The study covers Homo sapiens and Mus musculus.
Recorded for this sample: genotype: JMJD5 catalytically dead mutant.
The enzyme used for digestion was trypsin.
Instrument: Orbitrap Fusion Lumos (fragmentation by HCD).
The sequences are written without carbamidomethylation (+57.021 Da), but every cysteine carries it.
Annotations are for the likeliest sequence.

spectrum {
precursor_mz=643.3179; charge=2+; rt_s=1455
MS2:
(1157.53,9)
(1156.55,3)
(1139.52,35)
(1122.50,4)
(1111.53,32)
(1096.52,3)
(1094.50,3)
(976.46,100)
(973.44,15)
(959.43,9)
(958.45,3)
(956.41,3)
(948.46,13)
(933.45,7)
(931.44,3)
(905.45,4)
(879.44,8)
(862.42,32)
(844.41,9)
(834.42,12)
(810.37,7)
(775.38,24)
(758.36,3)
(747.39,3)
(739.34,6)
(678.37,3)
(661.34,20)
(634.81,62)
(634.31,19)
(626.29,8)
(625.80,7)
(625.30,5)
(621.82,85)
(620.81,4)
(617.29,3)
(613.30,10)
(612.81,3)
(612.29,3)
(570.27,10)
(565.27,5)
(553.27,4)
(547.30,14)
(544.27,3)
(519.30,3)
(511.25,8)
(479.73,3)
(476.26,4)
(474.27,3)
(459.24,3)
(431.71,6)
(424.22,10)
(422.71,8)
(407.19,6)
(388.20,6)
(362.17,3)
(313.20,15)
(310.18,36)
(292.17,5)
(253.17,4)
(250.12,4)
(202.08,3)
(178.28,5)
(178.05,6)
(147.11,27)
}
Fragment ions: y1 +K at 147.11; y2 +Y at 310.18; y3 +N at 424.22; y4 +S at 511.25; y5 +N at 625.30; y6 +N at 739.34; y7 +A at 810.37; y8 +Y at 973.44; y9++ +R at 565.27; b2 +[+43.0058]-LR at 313.20; b3 +Y at 476.26; b4 +A at 547.30; b5 +N at 661.34; b6 +N at 775.38; b6++ at 388.20; b7 +S at 862.42; b7++ at 431.71; b8 +N at 976.46; b9 +Y at 1139.52; b9++ at 570.27; y2-H2O at 292.17; y3-NH3 at 407.19; y8-NH3 at 956.41; y9-H2O at 1111.53; b3-NH3 at 459.24; b6-NH3 at 758.36; b7-H2O at 844.41; b7-H2O++ at 422.71; b8-H2O at 958.45; b8-NH3 at 959.43; b8-H2O++ at 479.73; b9-NH3 at 1122.50; a4 at 519.30; a6 at 747.39; a7 at 834.42; a8 at 948.46; p-H2O++ at 634.31; p-NH3++ at 634.81; NS internal at 202.08
Possible sequences:
  [+43.0058]-LRYANNSNYK (90%)
Formula: C55H84N18O18; Precursor error: +0.1 ppm; Intensity explained: 75%; Backbone bonds with an ion: 9 of 9; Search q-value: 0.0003; Residues whose order the peaks leave open: none